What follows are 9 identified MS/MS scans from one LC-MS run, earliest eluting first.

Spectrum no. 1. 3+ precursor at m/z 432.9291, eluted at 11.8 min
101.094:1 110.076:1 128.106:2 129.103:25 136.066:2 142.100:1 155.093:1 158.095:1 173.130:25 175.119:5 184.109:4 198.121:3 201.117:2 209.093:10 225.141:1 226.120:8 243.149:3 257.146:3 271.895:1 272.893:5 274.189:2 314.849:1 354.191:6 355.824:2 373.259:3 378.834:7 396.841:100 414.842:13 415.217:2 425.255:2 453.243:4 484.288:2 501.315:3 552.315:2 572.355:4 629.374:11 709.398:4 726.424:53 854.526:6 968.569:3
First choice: SLKNKPGAQVVR [99%]
Calculated mass: 1295.7674 Da; Cleavages seen: 9 of 11; Neutral mass: 1295.765 Da
Annotated peaks: 726.424 [y7+] | 173.130 [a2+] | 629.374 [y6+] | 226.120 [PGA internal] | 854.526 [y8+] | 175.119 [y1+] | 709.398 [y7-NH3+] | 572.355 [y5+] | 968.569 [y9+] | 373.259 [y3+] | 501.315 [y4+] | 484.288 [y4-NH3+] | 274.189 [y2+] | 552.315 [PGAQVV internal] | 425.255 [b4-H2O+] | 158.095 [y1-NH3+]

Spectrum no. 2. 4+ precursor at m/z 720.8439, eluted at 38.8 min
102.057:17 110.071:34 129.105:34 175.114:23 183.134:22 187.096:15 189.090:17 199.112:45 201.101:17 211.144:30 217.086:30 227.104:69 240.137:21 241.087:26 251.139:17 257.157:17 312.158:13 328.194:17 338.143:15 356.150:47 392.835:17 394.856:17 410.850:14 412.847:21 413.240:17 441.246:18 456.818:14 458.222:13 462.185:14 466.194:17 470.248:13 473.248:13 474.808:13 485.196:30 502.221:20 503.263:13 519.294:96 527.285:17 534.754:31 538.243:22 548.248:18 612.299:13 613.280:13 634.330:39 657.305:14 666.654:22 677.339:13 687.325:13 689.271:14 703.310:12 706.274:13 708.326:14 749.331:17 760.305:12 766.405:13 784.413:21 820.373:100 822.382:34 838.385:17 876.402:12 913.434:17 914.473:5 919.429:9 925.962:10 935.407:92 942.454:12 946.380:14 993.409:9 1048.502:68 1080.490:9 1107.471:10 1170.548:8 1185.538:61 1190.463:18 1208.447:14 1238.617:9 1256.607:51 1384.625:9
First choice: SEGKAPLTEVPEEEQAHLDADDSKER [90%]
Calculated mass: 2879.3421 Da; Cleavages seen: 11 of 25; Neutral mass: 2879.346 Da
Annotated peaks: 820.373 [y7+] | 519.294 [y4+] | 935.407 [y8+] | 1048.502 [y9+] | 1185.538 [y10+] | 1256.607 [y11+] | 110.071 [immonium H] | 217.086 [b2+] | 784.413 [b8+] | 548.248 [y14+++] | 189.090 [a2+] | 251.139 [y4-H2O++] | 749.331 [y6+] | 766.405 [b8-H2O+] | 1238.617 [b12+] | 1384.625 [y12+]

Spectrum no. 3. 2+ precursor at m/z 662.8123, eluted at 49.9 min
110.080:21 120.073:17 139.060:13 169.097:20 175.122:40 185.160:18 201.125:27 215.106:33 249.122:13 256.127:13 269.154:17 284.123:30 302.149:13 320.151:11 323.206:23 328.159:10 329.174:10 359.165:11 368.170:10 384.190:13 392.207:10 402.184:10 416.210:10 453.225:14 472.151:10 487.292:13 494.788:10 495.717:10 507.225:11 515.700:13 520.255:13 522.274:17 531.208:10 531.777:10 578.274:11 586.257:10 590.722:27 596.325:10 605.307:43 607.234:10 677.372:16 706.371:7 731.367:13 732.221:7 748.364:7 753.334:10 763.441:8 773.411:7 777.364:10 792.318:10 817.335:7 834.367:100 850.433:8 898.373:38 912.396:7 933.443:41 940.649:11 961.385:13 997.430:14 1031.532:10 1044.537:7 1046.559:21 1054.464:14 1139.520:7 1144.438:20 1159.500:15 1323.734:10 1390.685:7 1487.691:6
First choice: VDLVGGDM[Oxidation]AFER [90%]
Calculated mass: 1323.6129 Da; Cleavages seen: 4 of 11; Neutral mass: 1323.610 Da
Annotated peaks: 605.307 [y5-CH4SO+] | 933.443 [y9-CH4SO+] | 898.373 [y8+] | 215.106 [b2+] | 522.274 [y4+] | 997.430 [y9+]

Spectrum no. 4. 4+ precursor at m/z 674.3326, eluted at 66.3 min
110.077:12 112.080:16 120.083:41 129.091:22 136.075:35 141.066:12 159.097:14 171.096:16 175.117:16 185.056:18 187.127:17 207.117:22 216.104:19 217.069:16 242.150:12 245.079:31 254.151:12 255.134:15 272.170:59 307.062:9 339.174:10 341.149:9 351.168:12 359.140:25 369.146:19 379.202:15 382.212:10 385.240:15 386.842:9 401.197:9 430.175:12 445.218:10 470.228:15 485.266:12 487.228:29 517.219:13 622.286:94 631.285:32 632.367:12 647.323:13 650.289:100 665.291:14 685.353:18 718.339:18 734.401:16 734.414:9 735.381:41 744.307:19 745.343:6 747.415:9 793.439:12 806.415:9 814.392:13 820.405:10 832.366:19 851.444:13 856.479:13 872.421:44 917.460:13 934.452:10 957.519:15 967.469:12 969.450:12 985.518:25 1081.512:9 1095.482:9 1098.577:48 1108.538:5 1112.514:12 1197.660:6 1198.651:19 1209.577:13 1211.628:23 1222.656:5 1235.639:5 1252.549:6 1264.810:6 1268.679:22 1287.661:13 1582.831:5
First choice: RADGSYISFDENAAVIIKNDNEPR [90%]
Calculated mass: 2693.3045 Da; Cleavages seen: 11 of 23; Neutral mass: 2693.301 Da
Annotated peaks: 650.289 [b6+] | 272.170 [y2+] | 1098.577 [y9+] | 872.421 [y7+] | 120.083 [immonium F] | 136.075 [immonium Y] | 487.228 [b5+] | 985.518 [y8+] | 1268.679 [y11+] | 175.117 [y1+] | 242.150 [AAV internal] | 967.469 [b18-NH3++] | 1112.514 [b10+] | 485.266 [y13+++] | 1081.512 [b20-H2O++] | 1095.482 [b10-NH3+] | 1197.660 [y10+] | 1582.831 [y14+]

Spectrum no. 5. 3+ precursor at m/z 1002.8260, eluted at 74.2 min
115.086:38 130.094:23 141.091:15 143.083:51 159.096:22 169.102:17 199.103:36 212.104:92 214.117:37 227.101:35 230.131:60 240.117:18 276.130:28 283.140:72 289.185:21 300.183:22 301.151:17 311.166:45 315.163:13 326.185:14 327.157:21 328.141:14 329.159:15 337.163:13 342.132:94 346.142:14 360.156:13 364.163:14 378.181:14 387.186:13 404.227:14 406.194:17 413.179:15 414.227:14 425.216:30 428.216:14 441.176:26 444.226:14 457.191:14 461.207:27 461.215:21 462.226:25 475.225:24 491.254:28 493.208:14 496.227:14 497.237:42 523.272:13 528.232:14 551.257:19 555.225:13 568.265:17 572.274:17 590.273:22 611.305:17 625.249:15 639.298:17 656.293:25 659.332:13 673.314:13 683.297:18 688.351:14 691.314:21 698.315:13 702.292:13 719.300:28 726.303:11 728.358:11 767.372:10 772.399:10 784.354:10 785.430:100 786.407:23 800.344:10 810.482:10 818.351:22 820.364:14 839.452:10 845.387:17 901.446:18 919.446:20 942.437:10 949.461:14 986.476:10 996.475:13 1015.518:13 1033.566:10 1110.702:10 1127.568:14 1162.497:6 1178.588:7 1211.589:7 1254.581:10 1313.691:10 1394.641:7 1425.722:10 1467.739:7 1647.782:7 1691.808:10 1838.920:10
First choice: AAASAPEDFTEVTKFQSVINDPNVADAAK [90%]
Calculated mass: 3005.4618 Da; Cleavages seen: 8 of 28; Neutral mass: 3005.456 Da
Annotated peaks: 785.430 [y8+] | 283.140 [b4-H2O+] | 143.083 [b2+] | 115.086 [a2+] | 214.117 [b3+] | 289.185 [y3+] | 301.151 [b4+] | 688.351 [y7+] | 1127.568 [y11+] | 387.186 [y4-NH3+] | 996.475 [y10-H2O+] | 1313.691 [y13+]

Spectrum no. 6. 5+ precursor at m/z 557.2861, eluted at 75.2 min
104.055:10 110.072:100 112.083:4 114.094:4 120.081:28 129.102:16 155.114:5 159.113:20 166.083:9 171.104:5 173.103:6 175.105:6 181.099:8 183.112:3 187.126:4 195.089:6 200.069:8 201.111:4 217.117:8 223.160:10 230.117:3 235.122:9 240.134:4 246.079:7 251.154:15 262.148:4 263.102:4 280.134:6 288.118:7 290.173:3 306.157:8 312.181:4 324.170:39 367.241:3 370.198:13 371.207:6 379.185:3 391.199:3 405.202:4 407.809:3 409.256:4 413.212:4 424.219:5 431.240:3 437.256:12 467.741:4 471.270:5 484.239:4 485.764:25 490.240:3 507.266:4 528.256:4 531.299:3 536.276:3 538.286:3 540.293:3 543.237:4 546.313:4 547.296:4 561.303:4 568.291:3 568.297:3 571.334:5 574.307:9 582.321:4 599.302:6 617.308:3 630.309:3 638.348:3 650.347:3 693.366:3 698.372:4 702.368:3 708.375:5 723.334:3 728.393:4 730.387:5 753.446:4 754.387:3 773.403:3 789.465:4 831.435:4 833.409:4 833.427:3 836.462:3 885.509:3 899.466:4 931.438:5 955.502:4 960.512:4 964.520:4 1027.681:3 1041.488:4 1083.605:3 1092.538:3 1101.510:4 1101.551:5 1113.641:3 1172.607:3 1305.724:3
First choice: SVHIHPTLSEAVKEAAHGISGHMINF [90%]
Calculated mass: 2781.4021 Da; Cleavages seen: 7 of 25; Neutral mass: 2781.394 Da
Annotated peaks: 110.072 [immonium H] | 324.170 [b3+] | 120.081 [immonium F] | 159.113 [a2+] | 437.256 [b4+] | 104.055 [immonium M] | 574.307 [b5+] | 306.157 [b3-H2O+] | 280.134 [y2+] | 1101.551 [b10+] | 561.303 [y16+++] | 263.102 [y2-NH3+] | 754.387 [b7-H2O+] | 1172.607 [b11+] | 885.509 [b8+]

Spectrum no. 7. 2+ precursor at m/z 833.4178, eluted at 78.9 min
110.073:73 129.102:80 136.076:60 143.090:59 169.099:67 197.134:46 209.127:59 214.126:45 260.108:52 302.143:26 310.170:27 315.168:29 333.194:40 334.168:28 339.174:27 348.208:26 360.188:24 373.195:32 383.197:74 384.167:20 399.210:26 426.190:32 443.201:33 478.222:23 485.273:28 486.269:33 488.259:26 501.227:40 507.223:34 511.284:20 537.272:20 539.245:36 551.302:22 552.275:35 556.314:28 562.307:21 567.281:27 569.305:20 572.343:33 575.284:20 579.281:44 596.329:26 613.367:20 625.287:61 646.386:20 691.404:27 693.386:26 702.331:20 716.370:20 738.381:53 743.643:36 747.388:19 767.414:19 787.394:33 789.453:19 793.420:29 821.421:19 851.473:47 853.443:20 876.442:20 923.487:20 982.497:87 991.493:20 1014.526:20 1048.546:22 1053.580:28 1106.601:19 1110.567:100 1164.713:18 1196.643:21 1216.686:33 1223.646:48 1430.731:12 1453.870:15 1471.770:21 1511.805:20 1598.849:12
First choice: AAANDLGAMLIYEASR [90%]
Calculated mass: 1664.8192 Da; Cleavages seen: 7 of 15; Neutral mass: 1664.821 Da
Annotated peaks: 1110.567 [y10+] | 982.497 [y8+] | 625.287 [y5+] | 136.076 [immonium Y] | 738.381 [y6+] | 260.108 [GAM internal] | 1223.646 [y11+] | 851.473 [y7+] | 333.194 [y3+] | 539.245 [b6-NH3+]

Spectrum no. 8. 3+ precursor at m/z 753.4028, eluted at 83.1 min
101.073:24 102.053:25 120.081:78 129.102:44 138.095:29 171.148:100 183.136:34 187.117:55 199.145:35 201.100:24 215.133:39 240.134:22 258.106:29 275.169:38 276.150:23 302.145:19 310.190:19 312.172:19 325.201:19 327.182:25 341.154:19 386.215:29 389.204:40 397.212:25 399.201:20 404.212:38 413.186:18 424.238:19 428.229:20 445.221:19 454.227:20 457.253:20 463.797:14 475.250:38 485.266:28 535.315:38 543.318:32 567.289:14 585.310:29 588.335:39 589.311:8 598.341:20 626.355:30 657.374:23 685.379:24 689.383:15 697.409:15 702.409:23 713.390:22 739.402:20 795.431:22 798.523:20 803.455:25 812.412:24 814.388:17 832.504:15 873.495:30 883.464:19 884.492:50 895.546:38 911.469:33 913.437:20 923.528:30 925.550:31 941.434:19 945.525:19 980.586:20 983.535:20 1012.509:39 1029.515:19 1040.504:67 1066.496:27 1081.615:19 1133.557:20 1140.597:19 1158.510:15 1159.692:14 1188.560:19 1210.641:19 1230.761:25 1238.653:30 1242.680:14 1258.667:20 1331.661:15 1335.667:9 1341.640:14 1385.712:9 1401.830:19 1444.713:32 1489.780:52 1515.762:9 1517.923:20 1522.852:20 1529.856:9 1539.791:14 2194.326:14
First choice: VVVGDRSPLGEEFATLLAEGAK [90%]
Calculated mass: 2257.1954 Da; Cleavages seen: 10 of 21; Neutral mass: 2257.187 Da
Annotated peaks: 171.148 [a2+] | 120.081 [immonium F] | 129.102 [y1-H2O+] | 588.335 [y6+] | 1012.509 [b20-NH3++] | 275.169 [y3+] | 404.212 [y4+] | 475.250 [y5+] | 199.145 [b2+] | 1238.653 [b12+] | 626.355 [b6+] | 873.495 [y9+] | 923.528 [b9+] | 258.106 [AEG internal] | 397.212 [b8-NH3++] | 713.390 [b7+] | 983.535 [b19-H2O++] | 883.464 [b17-H2O++] | 1210.641 [a12+] | 1539.791 [b15-H2O+] | 1335.667 [y13+] | 1385.712 [b13+]

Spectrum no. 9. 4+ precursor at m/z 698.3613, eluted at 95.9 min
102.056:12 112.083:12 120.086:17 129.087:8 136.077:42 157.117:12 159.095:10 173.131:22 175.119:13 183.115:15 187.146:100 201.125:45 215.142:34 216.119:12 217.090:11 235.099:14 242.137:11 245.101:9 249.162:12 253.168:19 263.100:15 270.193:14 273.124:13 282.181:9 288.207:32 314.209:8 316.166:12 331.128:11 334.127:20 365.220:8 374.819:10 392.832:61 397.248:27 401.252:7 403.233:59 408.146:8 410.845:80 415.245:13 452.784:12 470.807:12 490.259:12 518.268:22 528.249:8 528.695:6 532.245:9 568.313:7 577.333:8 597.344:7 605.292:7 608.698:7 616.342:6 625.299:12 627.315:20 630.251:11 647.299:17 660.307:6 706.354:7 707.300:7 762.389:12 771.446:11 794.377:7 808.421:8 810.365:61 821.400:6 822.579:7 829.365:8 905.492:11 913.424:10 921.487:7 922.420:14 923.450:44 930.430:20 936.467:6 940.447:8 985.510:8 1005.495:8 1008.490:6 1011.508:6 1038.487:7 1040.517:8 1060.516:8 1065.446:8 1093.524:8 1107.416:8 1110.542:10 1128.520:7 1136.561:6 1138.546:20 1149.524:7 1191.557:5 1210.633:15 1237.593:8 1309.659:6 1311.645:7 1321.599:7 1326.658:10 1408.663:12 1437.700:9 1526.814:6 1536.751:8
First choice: TIVTVVTDFGERYVSTVLYEDIRD [90%]
Calculated mass: 2789.4123 Da; Cleavages seen: 7 of 23; Neutral mass: 2789.416 Da
Annotated peaks: 187.146 [a2+] | 810.365 [y6+] | 403.233 [y3+] | 923.450 [y7+] | 136.077 [immonium Y] | 215.142 [b2+] | 397.248 [b4-H2O+] | 647.299 [y5+] | 273.124 [y2-NH3+] | 102.056 [immonium E] | 314.209 [b3+] | 1005.495 [y8-NH3+] | 1309.659 [y11+]

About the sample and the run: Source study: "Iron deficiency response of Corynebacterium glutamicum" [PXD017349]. The sample under study is from Corynebacterium glutamicum ATCC 13032. Conditions of this sample: strain: ATCC 13032; genotype: wild type; material: cells; medium: glucose minimal medium; time: late exponential phase; treatment: regular iron; dose: 36 µM iron. The digest was prepared with trypsin. Instrument used: TripleTOF 6600.